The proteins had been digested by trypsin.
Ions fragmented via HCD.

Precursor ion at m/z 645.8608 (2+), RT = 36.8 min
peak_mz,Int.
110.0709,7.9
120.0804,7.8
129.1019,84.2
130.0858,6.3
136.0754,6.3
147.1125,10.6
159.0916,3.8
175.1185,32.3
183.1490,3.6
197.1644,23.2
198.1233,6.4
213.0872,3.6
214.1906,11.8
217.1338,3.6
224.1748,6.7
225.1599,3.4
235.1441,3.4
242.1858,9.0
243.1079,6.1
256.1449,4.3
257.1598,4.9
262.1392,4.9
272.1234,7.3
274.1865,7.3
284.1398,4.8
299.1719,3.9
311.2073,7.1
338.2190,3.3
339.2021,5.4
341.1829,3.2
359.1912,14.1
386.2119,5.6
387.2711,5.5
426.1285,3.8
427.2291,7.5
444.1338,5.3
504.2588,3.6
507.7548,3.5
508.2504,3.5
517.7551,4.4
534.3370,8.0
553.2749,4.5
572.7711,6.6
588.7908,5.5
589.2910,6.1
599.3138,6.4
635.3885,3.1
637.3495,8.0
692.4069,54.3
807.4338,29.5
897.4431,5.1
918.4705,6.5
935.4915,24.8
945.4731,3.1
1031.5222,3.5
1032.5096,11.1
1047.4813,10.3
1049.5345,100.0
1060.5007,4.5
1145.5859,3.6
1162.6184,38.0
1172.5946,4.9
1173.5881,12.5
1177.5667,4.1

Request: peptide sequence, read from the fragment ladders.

A neutral mass of 1289.707 Da follows from the precursor at m/z 645.8608 with charge 2+.

y ladder, starting at 19.018 for water plus a proton, read from the C-terminus:
y1 175.1185: +156.1007 = R
y2 274.1865: +99.0680 = V
y3 387.2711: +113.0846 = L/I
y4 534.3370: +147.0659 = F
y5 635.3885: +101.0515 = T
y6 692.4069: +57.0184 = G
y7 807.4338: +115.0269 = D
y8 935.4915: +128.0577 = Q
y9 1049.5345: +114.0430 = N
y10 1162.6184: +113.0839 = L/I
MH+ - last y ion: 128.10 = K

The b series goes from the N-terminus, and its starting value is a proton (1.007):
b2 242.1858: +241.1785 = a gap, perhaps K + L/I
b(n) 599.3138: +357.1280 = residues not identified by this step

Assigned peptide KINQDGTFLVR, theoretical mass 1289.709 Da. These steps cannot tell L from I.

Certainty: high, 99%
Assignments: 1049.5345 [y9], 692.4069 [y6], 1162.6184 [y10], 175.1185 [y1], 807.4338 [y7], 935.4915 [y8], 214.1906 [a2], 1032.5096 [y9-NH3], 242.1858 [b2], 534.3370 [y4], 637.3495 [p-NH3(2+)], 120.0804 [imm. F], 274.1865 [y2], 224.1748 [b2-H2O], 918.4705 [y8-NH3], 599.3138 [b5], 243.1079 [internal NQ], 387.2711 [y3], 339.2021 [b3-NH3], 257.1598 [y2-NH3], 1145.5859 [y10-NH3], 1031.5222 [y9-H2O], 225.1599 [b2-NH3], 338.2190 [b3-H2O], 635.3885 [y5]